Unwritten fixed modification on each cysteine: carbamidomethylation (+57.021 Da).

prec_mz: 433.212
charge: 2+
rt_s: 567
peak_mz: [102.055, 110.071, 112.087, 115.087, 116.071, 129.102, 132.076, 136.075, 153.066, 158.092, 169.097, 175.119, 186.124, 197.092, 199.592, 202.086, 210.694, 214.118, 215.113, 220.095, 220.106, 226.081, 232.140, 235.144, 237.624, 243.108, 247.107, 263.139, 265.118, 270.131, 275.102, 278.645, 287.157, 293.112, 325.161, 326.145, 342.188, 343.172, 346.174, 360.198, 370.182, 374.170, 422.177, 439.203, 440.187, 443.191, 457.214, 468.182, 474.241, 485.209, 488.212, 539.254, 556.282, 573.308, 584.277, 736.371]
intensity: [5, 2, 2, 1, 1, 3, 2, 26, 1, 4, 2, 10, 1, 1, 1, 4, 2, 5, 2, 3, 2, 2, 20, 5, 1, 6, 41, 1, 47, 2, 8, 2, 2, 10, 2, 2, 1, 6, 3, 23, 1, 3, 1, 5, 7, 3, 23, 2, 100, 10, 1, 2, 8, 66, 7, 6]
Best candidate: EYVNQGR (prob. 99%)
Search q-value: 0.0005
From protein: Myosin heavy chain, striated muscle-like isoform X1 (LOC116299520, A0A6P8IE54)
Order not shown by the fragments: none
Interpreted peaks: y4 474.24 | y5 573.31 | a2 265.12 | Y immonium 136.08 | y3 360.20 | y4-NH3 457.21 | y2 232.14 | b2 293.11 | y1 175.12 | b2-H2O 275.10 | y5-NH3 556.28 | y3-NH3 343.17 | internal-NQ 243.11 | y6 736.37 | internal-VN 214.12 | internal-YV-CO 235.14 | a1 102.06 | y1-NH3 158.09 | b3-H2O 374.17 | y5-NH3 2+ 278.65 | R-NH3 immonium 112.09 | y5 2+ 287.16 | y2-NH3 215.11 | y3-H2O 342.19 | internal-YV 263.14 | y4 2+ 237.62 | internal-VN-CO 186.12 | b4-H2O 488.21

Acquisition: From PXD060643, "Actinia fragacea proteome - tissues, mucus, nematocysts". The sample derives from Actinia fragacea. Sample details: material: nematocysts; extract: SDT buffer protein extract, trypsin digest. Proteins were subjected to digestion with trypsin. Instrument = Q Exactive HF.